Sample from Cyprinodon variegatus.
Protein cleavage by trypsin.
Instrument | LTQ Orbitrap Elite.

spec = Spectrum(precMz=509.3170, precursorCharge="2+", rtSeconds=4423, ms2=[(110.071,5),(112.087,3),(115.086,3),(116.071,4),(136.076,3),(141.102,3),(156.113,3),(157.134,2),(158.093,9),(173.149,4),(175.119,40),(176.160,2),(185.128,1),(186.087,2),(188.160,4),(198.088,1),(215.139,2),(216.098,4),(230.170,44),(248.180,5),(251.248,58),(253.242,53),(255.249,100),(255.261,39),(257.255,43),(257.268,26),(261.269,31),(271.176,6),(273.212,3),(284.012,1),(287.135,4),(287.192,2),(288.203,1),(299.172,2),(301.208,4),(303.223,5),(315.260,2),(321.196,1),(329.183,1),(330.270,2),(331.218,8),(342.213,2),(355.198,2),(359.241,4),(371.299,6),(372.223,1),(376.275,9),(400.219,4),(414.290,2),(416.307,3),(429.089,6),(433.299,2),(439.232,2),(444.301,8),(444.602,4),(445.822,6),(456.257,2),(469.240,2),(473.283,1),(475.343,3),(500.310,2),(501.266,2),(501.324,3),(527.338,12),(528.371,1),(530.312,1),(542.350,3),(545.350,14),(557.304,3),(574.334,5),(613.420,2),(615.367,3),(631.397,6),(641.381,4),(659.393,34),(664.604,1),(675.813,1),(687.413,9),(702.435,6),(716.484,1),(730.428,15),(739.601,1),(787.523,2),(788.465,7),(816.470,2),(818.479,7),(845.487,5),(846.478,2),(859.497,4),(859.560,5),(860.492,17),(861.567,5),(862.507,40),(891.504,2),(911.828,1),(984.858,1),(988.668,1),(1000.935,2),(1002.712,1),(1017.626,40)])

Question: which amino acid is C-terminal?
R, that is, arginine.

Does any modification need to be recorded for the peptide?
Modified: yes (a TMT 6/10/11-plex tag on the N-terminus).

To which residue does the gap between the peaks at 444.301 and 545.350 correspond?
For a gap of 101.049, the match is threonine (T), with residue mass 101.048.

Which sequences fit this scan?
1. (tmt)-TLTNALR: 0.99

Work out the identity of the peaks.
112.087 immonium R-NH3, 158.093 y1-NH3, 175.119 y1, 230.170 whole tag, 271.176 y2-NH3, 287.135 internal TNA, 288.203 y2, 299.172 internal NAL, 303.223 a1, 329.183 internal LTN, 331.218 b1, 342.213 y3-NH3, 359.241 y3, 400.219 internal LTNA, 416.307 a2, 444.301 b2, 456.257 y4-NH3, 473.283 y4, 500.310 p-H2O++, 527.338 b3-H2O, 545.350 b3, 557.304 y5-NH3, 574.334 y5, 631.397 a4, 641.381 b4-H2O, 659.393 b4, 687.413 y6, 702.435 a5, 730.428 b5, 1017.626 p

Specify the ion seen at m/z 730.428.
The peak at m/z 730.428 belongs to b5, i.e. the first 5 residues (TLTNA), charge 1+.

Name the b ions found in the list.
b1, b2, b3, b4 and b5.

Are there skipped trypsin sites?
Zero.